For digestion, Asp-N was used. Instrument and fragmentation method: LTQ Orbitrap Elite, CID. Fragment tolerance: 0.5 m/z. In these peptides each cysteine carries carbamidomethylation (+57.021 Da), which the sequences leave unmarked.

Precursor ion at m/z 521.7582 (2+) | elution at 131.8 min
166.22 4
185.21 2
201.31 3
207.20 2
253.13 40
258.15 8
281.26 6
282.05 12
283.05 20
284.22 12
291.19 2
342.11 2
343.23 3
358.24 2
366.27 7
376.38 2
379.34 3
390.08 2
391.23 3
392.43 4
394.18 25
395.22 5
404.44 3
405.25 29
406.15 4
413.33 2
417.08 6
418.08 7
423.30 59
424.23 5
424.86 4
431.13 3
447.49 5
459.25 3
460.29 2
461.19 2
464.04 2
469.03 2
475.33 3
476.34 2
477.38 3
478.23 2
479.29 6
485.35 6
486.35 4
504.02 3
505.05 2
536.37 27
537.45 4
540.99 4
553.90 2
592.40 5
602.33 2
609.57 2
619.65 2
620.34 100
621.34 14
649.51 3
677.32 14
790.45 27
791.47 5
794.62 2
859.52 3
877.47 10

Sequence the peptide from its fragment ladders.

The precursor at m/z 521.7582 with charge 2+ has a neutral mass of 1041.502 Da.

In the y series, reading runs from the C-terminus and begins at water plus a proton (19.018):
y1 166.22: +147.20 = F
y2 253.13: +86.91 = S
y3 366.27: +113.14 = L/I
y4 423.30: +57.03 = G
y5 536.37: +113.07 = L/I
y6 649.51: +113.14 = L/I
Delta mass, final y ion to intact peptide (MH+): 393.00 = a gap, not read here

b series, read from the N-terminus, beginning at a proton (1.007):
b ion 394.18: +393.17 = a gap, not read here
b ion 620.34: +226.16 = tentatively E + P, or L/I + L/I, order unknown
b ion 677.32: +56.98 = G
b ion 790.45: +113.13 = L/I
b ion 877.47: +87.02 = S
The last b ion falls 147.03 short of MH+ minus water, which corresponds to F

From these steps alone: <gap 393.17>LLGLSF. Mass does not tell L from I, so L stands for either.

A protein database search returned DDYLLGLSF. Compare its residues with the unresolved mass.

393.17: DDY, 393.117 by calculation
Peptide mass: 1041.502 Da (calculated).

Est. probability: 98%
Ion assignments:
mz,ion
166.22,y1
253.13,y2
366.27,y3
394.18,b3
395.22,b3 iso1
405.25,y4-H2O
406.15,y4-H2O iso1
423.30,y4
424.23,y4 iso1
479.29,a4
536.37,y5
537.45,y5 iso1
602.33,b5-H2O
620.34,b5
621.34,b5 iso1
649.51,y6
677.32,b6
790.45,b7
791.47,b7 iso1
859.52,b8-H2O
877.47,b8